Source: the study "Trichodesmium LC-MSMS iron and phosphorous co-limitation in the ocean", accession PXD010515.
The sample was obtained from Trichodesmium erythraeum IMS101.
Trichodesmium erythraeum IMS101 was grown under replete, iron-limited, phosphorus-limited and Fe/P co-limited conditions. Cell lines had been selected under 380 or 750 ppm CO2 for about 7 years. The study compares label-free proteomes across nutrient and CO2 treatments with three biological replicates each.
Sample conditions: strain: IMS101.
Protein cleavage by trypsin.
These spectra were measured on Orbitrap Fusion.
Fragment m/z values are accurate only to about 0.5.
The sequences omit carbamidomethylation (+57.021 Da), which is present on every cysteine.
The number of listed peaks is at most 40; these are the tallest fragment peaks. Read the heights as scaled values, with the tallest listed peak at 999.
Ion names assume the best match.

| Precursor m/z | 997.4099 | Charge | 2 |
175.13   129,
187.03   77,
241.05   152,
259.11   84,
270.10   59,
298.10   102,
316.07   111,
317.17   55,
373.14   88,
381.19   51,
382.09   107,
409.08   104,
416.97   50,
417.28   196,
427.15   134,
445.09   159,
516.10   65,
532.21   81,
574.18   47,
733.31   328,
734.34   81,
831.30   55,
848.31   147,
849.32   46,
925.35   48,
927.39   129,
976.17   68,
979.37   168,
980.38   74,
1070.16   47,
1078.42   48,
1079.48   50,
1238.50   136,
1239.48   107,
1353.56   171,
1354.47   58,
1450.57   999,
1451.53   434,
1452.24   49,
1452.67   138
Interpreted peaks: 175.13 (y1 +R), 417.28 (y3 +LE), 532.21 (y4 +D), 733.31 (y6 +SN), 848.31 (y7 +D), 979.37 (y8 +M), 1078.42 (y9 +V), 1238.50 (y10 +C), 1353.56 (y11 +D), 1450.57 (y12 +P), 187.03 (b2 +EG), 316.07 (b3 +E), 445.09 (b4 +E), 831.30 (y7-NH3), 298.10 (b3-H2O), 427.15 (b4-H2O), 516.10 (a5), 734.34 (y6 isotope), 849.32 (y7 isotope), 980.38 (y8 isotope), 1239.48 (y10 isotope), 1354.47 (y11 isotope), 1451.53 (y12 isotope)
Top candidate: EGEEVPDCVMDSNDLER [99%]
Calculated monoisotopic mass: 1992.8041 Da
Precursor error: +0.6 ppm
Share of listed intensity explained: 75%
Bond coverage: 13 of 16
Protein: Large ribosomal subunit assembly factor BipA (bipA, Q10WE5)
Precursor neutral mass: 1992.805 Da